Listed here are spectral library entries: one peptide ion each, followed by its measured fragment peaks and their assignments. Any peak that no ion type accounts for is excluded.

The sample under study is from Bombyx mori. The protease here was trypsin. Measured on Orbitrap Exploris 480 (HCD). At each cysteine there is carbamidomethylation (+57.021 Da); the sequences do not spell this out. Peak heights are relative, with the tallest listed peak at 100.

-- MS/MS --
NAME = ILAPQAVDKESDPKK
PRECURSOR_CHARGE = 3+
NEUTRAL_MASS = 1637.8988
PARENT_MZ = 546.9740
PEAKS
peak_mz:169.098; y:8; ann:internal-AP,
peak_mz:199.181; y:100; ann:a2,
peak_mz:226.119; y:27; ann:internal-PQ,
peak_mz:226.155; y:42; ann:internal-PK,
peak_mz:227.177; y:61; ann:b2,
peak_mz:275.208; y:9; ann:y2,
peak_mz:297.157; y:21; ann:internal-APQ,
peak_mz:354.250; y:7; ann:y3-H2O,
peak_mz:368.191; y:9; ann:internal-APQA,
peak_mz:372.262; y:97; ann:y3,
peak_mz:511.255; y:7; ann:internal-PQAVD,
peak_mz:671.356; y:55; ann:y12++,
peak_mz:706.874; y:38; ann:y13++,
peak_mz:763.417; y:7; ann:y14++,
peak_mz:831.453; y:11; ann:y7,
peak_mz:946.489; y:15; ann:y8,
peak_mz:1045.557; y:12; ann:y9,
peak_mz:1116.592; y:22; ann:y10,
peak_mz:1244.655; y:7; ann:y11
Reliability: 0.99

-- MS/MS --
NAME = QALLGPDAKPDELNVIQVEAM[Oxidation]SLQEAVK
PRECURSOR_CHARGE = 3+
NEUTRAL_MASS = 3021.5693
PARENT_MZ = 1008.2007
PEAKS
peak_mz:228.135; y:13; ann:internal-LN,
peak_mz:242.151; y:24; ann:internal-IQ,
peak_mz:246.182; y:11; ann:y2,
peak_mz:285.193; y:12; ann:a3,
peak_mz:295.178; y:15; ann:b3-H2O,
peak_mz:296.160; y:14; ann:b3-NH3,
peak_mz:313.188; y:100; ann:b3,
peak_mz:317.219; y:15; ann:y3,
peak_mz:341.147; y:13; ann:internal-GPDA,
peak_mz:426.274; y:24; ann:b4,
peak_mz:446.263; y:19; ann:y4,
peak_mz:466.270; y:12; ann:b5-NH3,
peak_mz:574.322; y:20; ann:y5,
peak_mz:668.329; y:13; ann:internal-PDELNV,
peak_mz:723.372; y:15; ann:b14-NH3++,
peak_mz:731.884; y:17; ann:b14++,
peak_mz:772.908; y:19; ann:b15-NH3++,
peak_mz:774.438; y:28; ann:y7,
peak_mz:781.417; y:19; ann:b15++,
peak_mz:921.475; y:22; ann:y8,
peak_mz:928.514; y:18; ann:y9-CH4SO,
peak_mz:992.512; y:32; ann:y9,
peak_mz:1057.556; y:26; ann:y10-CH4SO,
peak_mz:1121.556; y:55; ann:y10,
peak_mz:1156.625; y:22; ann:y11-CH4SO,
peak_mz:1220.623; y:42; ann:y11,
peak_mz:1284.686; y:18; ann:y12-CH4SO,
peak_mz:1445.736; y:12; ann:b14-NH3,
peak_mz:1461.769; y:20; ann:y13,
peak_mz:1462.765; y:24; ann:b14
Reliability: 0.99

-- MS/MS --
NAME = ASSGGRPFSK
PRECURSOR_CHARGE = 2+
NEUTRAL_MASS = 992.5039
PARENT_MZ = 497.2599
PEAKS
peak_mz:129.103; y:100; ann:y1-H2O,
peak_mz:130.086; y:27; ann:y1-NH3,
peak_mz:131.082; y:43; ann:a2,
peak_mz:141.066; y:9; ann:b2-H2O,
peak_mz:147.113; y:36; ann:y1,
peak_mz:159.077; y:31; ann:b2,
peak_mz:216.135; y:7; ann:y2-H2O,
peak_mz:228.098; y:9; ann:b3-H2O,
peak_mz:234.146; y:15; ann:y2,
peak_mz:374.710; y:9; ann:y7++,
peak_mz:409.221; y:12; ann:y8-H2O++,
peak_mz:418.226; y:38; ann:y8++,
peak_mz:452.739; y:9; ann:y9-H2O++,
peak_mz:461.742; y:51; ann:y9++,
peak_mz:478.265; y:8; ann:y4,
peak_mz:691.396; y:9; ann:y6,
peak_mz:748.412; y:41; ann:y7,
peak_mz:818.423; y:9; ann:y8-NH3,
peak_mz:835.443; y:77; ann:y8,
peak_mz:922.479; y:22; ann:y9
Reliability: 0.99